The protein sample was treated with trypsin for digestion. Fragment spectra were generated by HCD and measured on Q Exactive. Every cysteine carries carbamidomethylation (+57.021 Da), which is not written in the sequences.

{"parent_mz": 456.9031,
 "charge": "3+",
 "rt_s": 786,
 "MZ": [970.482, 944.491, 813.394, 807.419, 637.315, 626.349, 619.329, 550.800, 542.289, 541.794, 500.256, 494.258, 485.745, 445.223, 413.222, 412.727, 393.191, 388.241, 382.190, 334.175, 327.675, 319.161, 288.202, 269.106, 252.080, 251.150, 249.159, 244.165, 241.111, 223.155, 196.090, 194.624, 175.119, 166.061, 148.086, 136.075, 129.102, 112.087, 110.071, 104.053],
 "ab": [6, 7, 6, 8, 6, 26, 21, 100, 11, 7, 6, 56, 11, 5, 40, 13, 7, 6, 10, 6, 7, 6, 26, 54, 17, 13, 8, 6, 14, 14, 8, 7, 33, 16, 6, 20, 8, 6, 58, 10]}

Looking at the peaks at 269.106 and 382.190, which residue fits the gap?
Peak-to-peak difference 113.084; matches leucine or isoleucine (L/I), residue mass 113.084.

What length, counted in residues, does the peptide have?
Residues: 11.

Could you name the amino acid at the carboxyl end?
Arginine (R).

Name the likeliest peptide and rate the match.
MHLYGLHEGRR 99%

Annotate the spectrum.
550.800 = y9(2+), 110.071 = H immonium, 494.258 = y8(2+), 269.106 = b2, 413.222 = y10(3+), 175.119 = y1, 619.329 = y10(2+), 136.075 = Y immonium, 223.155 = internal HL-28, 241.111 = a2, 251.150 = internal HL, 412.727 = y7(2+), 542.289 = y9-17(2+), 485.745 = y8-17(2+), 104.053 = M immonium, 382.190 = b3, 807.419 = y7-17, 327.675 = y5(2+), 541.794 = y9-18(2+), 194.624 = y3(2+), 388.241 = y3, 637.315 = y5-17, 319.161 = y5-17(2+), 334.175 = internal LYG, 500.256 = y4-17, 112.087 = R-17 immonium, 970.482 = y8-17